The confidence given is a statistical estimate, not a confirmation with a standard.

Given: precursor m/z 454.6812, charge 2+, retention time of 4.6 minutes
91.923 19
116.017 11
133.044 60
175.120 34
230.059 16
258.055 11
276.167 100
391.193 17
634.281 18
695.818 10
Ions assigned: 133.044: a1; 175.120: y1; 258.055: b2-NH3; 276.167: y2; 391.193: y3; 634.281: y5
Candidate sequences:
- C(+57.02)NDQDTR | 99%
PTMs: carbamidomethylation on C1
Formula: C32H53N13O16S
Error: +2.7 ppm
Explained intensity: 81%
Bond coverage: 4 of 6
Protein match: Fibronectin (Fn1, P11276)
Stretches of unproven order: C1-N2, D3-Q4

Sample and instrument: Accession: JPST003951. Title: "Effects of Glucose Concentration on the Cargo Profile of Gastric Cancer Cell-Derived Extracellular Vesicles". The biological source of the sample is Mus musculus. Experimental condition: strain: GAN-KP gastric cancer cells; material: extracellular vesicles from conditioned medium. Digested with trypsin. Measurements were performed with Q Exactive as the instrument.